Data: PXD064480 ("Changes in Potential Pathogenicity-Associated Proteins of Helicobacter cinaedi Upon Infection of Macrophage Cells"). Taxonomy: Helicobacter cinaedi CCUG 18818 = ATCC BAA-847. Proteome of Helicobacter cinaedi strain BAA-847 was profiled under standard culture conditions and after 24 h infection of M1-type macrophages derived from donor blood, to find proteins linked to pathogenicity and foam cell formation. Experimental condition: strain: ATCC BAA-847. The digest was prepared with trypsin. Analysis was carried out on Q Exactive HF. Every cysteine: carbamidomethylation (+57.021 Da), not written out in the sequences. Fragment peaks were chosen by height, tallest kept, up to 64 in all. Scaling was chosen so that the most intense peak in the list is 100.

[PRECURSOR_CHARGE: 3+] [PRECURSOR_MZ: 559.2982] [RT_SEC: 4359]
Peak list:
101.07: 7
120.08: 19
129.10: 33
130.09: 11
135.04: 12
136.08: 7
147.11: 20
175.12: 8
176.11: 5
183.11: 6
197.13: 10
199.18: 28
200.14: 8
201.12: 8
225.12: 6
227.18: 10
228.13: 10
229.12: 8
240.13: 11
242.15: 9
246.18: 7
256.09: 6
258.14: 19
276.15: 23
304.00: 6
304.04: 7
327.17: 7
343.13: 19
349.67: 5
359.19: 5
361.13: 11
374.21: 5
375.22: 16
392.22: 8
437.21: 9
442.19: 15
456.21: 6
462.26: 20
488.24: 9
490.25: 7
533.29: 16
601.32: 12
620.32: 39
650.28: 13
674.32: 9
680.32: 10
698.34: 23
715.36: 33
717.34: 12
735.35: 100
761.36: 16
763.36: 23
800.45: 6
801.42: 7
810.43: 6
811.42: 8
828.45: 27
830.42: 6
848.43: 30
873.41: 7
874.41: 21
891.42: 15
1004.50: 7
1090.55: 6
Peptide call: TKEELNLLDSASVEK
Estimated probability: 0.99
Formula: C71H122N18O28; Calculated monoisotopic mass: 1674.8676 Da; Intensity explained: 63%; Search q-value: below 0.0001; Organism: Helicobacter cinaedi; Order taken from the database: T1-E3
Labelled peaks: y_7 (735.35) | y_6 (620.32) | y_1-H2O (129.10) | b_6 (715.36) | y_8 (848.43) | int. LL-CO (199.18) | b_7 (828.45) | y_2 (276.15) | b_6-NH3 (698.34) | y_4 (462.26) | y_1 (147.11) | y_2-H2O (258.14) | y_3 (375.22) | y_5 (533.29) | y_7-H2O (717.34) | b_5 (601.32) | y_1-NH3 (130.09) | int. DSAS (361.13) | int. LN (228.13) | int. LL (227.18) | b_4 (488.24) | b_7-NH3 (811.42) | int. LD-CO (201.12) | int. LN-CO (200.14) | int. LD (229.12) | y_8-H2O (830.42) | b_7-H2O (810.43) | a_7 (800.45) | b_3 (359.19) | b_6-NH3 2+ (349.67)